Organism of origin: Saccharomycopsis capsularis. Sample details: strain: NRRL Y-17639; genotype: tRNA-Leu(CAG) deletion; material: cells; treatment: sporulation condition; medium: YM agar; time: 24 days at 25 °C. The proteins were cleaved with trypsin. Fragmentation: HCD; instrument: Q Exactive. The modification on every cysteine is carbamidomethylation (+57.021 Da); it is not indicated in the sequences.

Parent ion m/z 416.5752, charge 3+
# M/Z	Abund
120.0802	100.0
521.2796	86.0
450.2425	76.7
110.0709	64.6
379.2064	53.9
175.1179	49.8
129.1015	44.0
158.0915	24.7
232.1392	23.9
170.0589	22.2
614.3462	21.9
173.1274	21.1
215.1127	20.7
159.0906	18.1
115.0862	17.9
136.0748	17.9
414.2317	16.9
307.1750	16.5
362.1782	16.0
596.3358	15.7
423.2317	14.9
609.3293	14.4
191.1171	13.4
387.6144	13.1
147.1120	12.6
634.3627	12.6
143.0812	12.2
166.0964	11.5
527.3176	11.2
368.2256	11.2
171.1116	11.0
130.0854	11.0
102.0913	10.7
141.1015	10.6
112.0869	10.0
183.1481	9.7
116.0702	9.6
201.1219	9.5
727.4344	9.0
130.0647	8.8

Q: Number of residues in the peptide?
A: It contains 12 residues.

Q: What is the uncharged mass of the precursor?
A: 1246.704 Da, i.e. (m/z − 1.00728) × 3.

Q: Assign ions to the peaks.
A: 120.0802: Imm-F; 521.2796: y5; 450.2425: y4; 379.2064: y3; 175.1179: y1; 158.0915: y1-17; 232.1392: y2; 614.3462: b6; 173.1274: internal-IS-28; 215.1127: y2-17; 115.0862: internal-AA-28; 414.2317: b4; 362.1782: y3-17; 596.3358: b6-18; 634.3627: y6; 143.0812: internal-AA; 527.3176: b5; 171.1116: internal-VA; 141.1015: b3-18(2+); 112.0869: Imm-R-17; 201.1219: internal-IS; 727.4344: b7

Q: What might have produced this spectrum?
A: KVADISLAAFGR 99%

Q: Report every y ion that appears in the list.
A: y1, y2, y3, y4, y5 and y6.

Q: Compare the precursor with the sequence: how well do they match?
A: By calculation the m/z is 416.5751, which means an error of +0.3 ppm.

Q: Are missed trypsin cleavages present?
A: 1 skipped, after K1.

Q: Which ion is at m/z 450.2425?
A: m/z 450.2425: y4, the last 4 residues (AFGR), charge 1+.